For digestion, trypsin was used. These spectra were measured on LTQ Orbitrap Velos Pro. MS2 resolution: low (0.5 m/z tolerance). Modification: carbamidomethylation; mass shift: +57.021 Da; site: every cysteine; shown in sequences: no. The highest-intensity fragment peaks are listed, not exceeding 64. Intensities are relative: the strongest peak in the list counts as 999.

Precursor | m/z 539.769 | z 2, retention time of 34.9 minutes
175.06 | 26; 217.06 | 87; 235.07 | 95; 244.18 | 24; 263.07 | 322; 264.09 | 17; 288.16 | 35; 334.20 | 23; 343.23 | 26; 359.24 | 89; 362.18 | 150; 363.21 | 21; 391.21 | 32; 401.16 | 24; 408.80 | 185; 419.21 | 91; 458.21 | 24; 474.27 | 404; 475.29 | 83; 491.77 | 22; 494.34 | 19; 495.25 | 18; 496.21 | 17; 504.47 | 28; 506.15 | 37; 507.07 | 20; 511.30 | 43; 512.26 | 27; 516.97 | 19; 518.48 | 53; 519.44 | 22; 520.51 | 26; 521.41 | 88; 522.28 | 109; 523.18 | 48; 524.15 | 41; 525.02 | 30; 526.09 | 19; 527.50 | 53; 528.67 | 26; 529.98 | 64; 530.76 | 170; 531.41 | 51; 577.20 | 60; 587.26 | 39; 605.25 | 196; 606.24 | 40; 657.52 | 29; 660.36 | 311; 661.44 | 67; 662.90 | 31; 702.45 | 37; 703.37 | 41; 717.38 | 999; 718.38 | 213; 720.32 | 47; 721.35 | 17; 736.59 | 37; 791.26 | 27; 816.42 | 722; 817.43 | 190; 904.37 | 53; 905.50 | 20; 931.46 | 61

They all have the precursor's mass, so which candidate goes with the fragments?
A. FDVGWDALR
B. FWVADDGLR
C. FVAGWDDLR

It is A, FDVGWDALR.

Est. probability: 99%
Peak identities: 175.06 is y1 | 288.16 is y2 | 359.24 is y3 | 474.27 is y4 | 660.36 is y5 | 717.38 is y6 | 816.42 is y7 | 408.80 is y7(2+) | 931.46 is y8 | 263.07 is b2 | 362.18 is b3 | 419.21 is b4 | 605.25 is b5 | 720.32 is b6 | 791.26 is b7 | 904.37 is b8 | 401.16 is b4-H2O | 587.26 is b5-H2O | 235.07 is a2 | 334.20 is a3 | 391.21 is a4 | 530.76 is parent-H2O(2+) | 363.21 is b3 13C | 475.29 is y4 13C | 606.24 is b5 13C | 661.44 is y5 13C | 718.38 is y6 13C | 721.35 is b6 13C | 817.43 is y7 13C | 905.50 is b8 13C